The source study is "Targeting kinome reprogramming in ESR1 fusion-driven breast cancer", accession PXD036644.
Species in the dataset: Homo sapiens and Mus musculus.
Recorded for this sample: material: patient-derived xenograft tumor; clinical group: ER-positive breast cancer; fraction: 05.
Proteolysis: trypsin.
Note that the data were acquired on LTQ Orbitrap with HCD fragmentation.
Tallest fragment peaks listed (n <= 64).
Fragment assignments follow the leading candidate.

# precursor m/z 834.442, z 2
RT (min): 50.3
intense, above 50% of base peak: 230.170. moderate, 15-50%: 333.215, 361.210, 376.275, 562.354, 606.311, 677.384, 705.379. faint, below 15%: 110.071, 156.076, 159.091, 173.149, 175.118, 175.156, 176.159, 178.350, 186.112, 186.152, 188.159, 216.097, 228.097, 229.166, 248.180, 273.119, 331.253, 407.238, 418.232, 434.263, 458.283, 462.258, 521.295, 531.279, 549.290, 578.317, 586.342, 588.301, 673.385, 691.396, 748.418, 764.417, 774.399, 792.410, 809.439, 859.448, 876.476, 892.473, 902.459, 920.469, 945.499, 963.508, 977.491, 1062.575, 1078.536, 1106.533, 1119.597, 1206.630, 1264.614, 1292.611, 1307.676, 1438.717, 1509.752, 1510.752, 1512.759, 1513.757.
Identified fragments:
ion	m/z
y1	376.28
y2	562.35
y3	691.40
y4	748.42
y5	876.48
y6	963.51
y7	1062.58
y8	1119.60
y9	1206.63
y10	1307.68
b1	361.21
b2	462.26
b3	549.29
b4	606.31
b5	705.38
b6	792.41
b7	920.47
b8	977.49
b9	1106.53
b10	1292.61
y3-18	673.39
y5-17	859.45
y6-18	945.50
b3-18	531.28
b4-18	588.30
b6-18	774.40
b7-18	902.46
a1	333.22
a2	434.26
a3	521.30
a4	578.32
a5	677.38
a6	764.42
a7	892.47
a9	1078.54
a10	1264.61
int(SQ)	216.10
int(SQG)	273.12
immonium W	159.09
cleaved tag	230.17
Leading candidate: [TMT6plex]-MTSGVSQGEWK[TMT6plex]
Probability correct: 99%
Theoretical neutral mass: 1666.8754 Da; Share of listed intensity explained: 82%; Cleavages seen: 10 of 10; Order not fixed by the main ion series: none